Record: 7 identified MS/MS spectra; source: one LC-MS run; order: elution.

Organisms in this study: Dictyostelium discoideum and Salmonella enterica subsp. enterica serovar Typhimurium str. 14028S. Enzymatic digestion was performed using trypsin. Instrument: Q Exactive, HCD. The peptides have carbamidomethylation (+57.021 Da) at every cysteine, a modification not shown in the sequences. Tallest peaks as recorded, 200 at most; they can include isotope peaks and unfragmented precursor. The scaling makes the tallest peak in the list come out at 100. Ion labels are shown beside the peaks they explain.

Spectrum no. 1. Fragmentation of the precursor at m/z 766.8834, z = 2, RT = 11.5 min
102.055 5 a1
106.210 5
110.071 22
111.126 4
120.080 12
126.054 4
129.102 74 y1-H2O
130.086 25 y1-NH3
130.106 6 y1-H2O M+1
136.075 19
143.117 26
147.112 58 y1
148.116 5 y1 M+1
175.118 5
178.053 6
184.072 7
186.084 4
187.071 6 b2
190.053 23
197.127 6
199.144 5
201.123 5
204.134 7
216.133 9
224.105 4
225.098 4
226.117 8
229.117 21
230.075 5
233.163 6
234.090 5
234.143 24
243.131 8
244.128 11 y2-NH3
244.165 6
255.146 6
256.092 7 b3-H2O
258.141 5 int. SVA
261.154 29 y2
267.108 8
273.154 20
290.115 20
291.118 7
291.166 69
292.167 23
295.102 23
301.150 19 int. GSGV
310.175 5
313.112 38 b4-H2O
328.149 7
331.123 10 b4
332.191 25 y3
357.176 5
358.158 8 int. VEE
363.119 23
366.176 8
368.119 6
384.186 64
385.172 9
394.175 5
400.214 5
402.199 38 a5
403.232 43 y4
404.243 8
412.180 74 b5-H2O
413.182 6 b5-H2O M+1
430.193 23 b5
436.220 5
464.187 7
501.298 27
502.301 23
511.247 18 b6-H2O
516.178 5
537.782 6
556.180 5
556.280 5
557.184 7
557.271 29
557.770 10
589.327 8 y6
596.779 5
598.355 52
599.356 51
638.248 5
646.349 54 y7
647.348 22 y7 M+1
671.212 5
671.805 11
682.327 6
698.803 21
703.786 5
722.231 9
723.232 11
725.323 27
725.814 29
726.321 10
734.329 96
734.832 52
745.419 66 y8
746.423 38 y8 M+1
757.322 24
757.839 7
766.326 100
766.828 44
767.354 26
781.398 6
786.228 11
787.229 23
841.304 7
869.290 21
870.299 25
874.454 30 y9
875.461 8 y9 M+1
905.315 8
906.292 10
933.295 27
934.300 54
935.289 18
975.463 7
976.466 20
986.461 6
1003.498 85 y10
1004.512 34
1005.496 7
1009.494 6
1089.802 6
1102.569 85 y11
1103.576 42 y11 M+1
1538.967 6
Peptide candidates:
- EGSGVVEEVGSVAANK at M+1 | 99%
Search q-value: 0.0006 | Protein: Probable quinone oxidoreductase (DDB_G0271884, Q869N7) | Order not fixed by the main ion series: E1-G2, S3-G4, S11-V12

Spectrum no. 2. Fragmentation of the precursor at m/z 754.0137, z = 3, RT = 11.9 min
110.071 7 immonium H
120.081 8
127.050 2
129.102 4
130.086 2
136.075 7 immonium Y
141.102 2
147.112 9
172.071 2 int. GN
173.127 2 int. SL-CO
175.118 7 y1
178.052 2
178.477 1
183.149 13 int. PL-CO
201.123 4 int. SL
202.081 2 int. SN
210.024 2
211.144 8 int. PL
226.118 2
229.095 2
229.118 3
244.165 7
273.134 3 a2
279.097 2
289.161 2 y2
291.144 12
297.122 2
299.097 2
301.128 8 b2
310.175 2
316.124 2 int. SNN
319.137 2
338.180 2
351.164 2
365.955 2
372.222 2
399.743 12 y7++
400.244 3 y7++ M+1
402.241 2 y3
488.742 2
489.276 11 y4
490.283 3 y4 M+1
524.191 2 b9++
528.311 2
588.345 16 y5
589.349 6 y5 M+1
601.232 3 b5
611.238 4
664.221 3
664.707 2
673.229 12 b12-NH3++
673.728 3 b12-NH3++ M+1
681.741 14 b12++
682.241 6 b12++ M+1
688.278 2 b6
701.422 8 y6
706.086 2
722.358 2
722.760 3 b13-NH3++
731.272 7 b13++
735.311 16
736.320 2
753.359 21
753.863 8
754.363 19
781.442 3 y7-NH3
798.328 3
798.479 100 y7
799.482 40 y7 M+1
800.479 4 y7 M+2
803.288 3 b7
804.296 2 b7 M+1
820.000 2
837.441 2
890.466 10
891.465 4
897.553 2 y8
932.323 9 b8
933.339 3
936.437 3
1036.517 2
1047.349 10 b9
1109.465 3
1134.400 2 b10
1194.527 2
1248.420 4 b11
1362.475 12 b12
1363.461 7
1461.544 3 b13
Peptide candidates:
- HYGNESDEDSNNVPLVSLNR at M+1 | 99%
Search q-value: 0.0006 | Protein: t-SNARE family protein (syn16A, Q551H5) | Order not fixed by the main ion series: H1-Y2, G3-E5

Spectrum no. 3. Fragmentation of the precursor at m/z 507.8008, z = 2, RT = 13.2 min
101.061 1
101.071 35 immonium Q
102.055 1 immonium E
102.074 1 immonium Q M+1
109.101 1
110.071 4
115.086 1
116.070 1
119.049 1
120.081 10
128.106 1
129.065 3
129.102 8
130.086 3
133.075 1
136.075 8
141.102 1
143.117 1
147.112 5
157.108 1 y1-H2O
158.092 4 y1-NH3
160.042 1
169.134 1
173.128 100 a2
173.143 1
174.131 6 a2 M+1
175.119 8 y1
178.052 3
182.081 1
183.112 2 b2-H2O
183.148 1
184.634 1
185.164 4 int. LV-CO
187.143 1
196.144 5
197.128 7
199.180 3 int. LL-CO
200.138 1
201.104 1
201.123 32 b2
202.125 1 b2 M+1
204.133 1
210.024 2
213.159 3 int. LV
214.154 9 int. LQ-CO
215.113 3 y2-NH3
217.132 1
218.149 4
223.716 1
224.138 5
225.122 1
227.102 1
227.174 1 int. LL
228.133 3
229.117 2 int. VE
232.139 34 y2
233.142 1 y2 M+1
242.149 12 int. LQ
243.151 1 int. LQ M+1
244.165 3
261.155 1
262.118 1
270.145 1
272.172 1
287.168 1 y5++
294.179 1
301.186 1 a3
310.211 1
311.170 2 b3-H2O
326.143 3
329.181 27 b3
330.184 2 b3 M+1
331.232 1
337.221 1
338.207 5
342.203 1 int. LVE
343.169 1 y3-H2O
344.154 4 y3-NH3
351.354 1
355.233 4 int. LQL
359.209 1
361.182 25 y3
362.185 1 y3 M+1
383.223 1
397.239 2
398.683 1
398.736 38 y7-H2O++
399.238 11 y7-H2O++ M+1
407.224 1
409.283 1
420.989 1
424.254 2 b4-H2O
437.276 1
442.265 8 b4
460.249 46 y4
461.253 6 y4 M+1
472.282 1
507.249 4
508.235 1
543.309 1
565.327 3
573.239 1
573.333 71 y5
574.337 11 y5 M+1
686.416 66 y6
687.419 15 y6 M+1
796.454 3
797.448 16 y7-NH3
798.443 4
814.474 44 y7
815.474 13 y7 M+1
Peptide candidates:
- SLQLLVEGR | 99%
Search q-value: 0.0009 | Protein: Farnesyl diphosphate synthase (fps, Q9NH03) | Order not fixed by the main ion series: S1-L2

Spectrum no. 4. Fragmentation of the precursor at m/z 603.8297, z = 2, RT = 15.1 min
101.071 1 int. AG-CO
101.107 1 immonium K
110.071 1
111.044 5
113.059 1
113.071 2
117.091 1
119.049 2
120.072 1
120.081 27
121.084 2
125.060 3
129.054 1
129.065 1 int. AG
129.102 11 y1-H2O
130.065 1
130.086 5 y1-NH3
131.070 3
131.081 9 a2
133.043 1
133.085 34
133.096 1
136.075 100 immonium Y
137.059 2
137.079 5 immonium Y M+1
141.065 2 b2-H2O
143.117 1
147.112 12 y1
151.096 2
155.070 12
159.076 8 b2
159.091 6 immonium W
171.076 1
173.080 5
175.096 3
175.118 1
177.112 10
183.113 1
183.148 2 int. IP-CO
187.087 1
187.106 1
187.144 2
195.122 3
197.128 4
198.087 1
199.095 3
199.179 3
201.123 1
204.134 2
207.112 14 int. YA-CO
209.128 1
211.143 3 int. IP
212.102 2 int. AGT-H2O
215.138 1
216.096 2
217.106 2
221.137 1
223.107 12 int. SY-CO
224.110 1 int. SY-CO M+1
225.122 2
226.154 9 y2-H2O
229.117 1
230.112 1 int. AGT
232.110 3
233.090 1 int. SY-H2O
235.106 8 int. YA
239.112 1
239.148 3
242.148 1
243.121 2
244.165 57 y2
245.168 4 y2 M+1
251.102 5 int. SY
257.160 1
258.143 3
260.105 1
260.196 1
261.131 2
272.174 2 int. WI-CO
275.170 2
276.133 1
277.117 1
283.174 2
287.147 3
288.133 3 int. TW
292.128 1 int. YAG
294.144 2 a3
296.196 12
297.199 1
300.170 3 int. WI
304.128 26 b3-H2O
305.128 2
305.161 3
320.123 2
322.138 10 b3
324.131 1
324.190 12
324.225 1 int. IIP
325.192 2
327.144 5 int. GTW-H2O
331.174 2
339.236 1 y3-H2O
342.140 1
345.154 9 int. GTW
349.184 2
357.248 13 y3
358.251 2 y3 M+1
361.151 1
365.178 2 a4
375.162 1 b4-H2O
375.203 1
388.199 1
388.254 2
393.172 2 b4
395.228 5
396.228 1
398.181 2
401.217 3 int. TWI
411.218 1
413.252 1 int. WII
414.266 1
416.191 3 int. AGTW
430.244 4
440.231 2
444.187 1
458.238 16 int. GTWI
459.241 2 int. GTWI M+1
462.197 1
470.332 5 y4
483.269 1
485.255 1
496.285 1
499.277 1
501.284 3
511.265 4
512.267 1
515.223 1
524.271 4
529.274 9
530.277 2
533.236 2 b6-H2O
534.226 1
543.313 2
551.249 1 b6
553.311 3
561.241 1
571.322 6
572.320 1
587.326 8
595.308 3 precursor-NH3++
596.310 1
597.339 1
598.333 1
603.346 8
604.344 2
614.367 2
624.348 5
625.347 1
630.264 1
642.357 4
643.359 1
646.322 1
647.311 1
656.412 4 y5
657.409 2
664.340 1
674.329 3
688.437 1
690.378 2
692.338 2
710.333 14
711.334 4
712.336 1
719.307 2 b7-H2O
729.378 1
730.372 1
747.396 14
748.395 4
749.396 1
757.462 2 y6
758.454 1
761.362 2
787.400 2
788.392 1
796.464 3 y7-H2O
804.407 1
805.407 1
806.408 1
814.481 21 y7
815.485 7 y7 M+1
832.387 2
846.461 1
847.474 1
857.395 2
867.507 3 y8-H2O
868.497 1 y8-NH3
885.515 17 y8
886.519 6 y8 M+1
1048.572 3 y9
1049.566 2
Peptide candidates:
- ASYAGTWIIPK | 99%
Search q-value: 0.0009 | Protein: Large ribosomal subunit protein uL3m (mrpl3, Q54I61) | Order not fixed by the main ion series: A1-S2

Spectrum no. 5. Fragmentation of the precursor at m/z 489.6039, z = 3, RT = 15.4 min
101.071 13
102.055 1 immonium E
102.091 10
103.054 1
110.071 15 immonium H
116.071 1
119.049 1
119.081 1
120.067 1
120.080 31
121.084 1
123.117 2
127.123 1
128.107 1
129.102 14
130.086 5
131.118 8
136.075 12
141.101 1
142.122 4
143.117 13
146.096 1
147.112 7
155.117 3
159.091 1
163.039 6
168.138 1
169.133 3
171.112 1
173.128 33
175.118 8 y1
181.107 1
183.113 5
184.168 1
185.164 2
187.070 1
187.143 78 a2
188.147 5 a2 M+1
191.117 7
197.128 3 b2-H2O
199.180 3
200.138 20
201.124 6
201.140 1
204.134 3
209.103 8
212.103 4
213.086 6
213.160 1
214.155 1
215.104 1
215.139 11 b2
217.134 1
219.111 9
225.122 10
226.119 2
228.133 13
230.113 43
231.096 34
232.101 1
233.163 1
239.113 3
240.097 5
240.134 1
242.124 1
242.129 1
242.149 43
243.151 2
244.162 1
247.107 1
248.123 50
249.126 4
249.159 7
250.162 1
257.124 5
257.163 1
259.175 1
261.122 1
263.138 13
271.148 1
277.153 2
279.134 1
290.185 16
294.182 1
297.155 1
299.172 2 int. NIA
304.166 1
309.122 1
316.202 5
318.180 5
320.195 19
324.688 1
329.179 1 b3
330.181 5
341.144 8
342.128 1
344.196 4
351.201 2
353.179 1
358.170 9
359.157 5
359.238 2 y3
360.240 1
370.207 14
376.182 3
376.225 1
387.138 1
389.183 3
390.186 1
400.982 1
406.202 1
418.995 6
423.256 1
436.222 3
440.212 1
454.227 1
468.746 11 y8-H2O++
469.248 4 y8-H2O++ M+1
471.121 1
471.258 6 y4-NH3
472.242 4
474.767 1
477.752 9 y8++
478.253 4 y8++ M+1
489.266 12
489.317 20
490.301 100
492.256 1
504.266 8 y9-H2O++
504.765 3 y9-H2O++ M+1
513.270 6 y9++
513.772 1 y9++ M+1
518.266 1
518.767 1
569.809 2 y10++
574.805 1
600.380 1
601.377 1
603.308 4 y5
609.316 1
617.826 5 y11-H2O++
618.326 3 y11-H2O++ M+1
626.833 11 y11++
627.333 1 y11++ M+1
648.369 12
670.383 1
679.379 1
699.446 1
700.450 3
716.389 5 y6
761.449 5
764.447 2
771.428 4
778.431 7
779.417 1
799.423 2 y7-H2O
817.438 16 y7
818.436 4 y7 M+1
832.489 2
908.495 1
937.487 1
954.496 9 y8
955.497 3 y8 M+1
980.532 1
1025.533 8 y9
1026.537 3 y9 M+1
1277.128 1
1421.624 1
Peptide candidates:
- TINIAHTLS[Formyl]EAIR | 85%
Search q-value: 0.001 | Protein: Ribose-phosphate pyrophosphokinase A (prsA, Q54PA9) | Order not fixed by the main ion series: T1-I2, S9-E10, A11-I12

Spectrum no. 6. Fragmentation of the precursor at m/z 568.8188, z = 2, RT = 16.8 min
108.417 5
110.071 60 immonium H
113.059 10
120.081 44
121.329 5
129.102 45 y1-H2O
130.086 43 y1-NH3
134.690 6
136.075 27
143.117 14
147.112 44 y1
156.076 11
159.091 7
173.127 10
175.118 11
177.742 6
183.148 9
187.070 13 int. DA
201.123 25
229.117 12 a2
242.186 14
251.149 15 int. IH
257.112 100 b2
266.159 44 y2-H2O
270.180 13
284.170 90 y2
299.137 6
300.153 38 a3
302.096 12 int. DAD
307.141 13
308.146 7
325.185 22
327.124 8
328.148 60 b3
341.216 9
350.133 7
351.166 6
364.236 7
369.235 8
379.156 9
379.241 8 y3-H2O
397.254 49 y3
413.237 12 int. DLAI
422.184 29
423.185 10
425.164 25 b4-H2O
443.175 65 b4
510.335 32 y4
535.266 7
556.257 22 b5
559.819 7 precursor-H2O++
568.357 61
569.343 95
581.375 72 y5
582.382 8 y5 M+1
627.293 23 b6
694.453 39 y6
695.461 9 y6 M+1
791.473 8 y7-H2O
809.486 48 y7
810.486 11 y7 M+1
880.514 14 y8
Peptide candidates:
- [Formyl]-LDADLAIIHK | 90%
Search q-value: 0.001 | Protein: Ribose-phosphate pyrophosphokinase A (prsA, Q54PA9) | Order not fixed by the main ion series: L1-D2

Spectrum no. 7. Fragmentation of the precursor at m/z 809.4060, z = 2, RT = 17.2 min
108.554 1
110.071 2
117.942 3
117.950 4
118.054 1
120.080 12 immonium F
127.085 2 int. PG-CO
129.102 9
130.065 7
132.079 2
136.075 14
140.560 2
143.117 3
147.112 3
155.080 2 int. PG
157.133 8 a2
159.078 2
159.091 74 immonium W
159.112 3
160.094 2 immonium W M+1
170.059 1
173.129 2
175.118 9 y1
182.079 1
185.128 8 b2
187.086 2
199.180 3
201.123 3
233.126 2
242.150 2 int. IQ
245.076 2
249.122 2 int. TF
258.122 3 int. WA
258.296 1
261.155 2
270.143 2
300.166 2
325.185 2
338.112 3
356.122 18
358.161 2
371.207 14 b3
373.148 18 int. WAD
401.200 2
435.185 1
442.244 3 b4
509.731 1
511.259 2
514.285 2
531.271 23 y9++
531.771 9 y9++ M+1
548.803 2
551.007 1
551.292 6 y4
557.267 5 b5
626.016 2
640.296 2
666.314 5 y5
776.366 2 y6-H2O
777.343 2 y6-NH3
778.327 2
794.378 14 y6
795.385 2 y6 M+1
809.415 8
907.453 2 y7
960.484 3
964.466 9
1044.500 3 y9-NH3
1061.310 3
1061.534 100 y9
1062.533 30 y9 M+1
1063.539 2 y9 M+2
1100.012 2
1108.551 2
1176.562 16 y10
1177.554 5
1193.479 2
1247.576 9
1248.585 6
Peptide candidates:
- ALWADPGIQN[Deamidated]TFQR | 95%
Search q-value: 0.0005 | Protein: Guanine nucleotide-binding protein alpha-1 subunit (gpaA, P16894) | Order not fixed by the main ion series: A1-L2, P6-G7, T11-Q13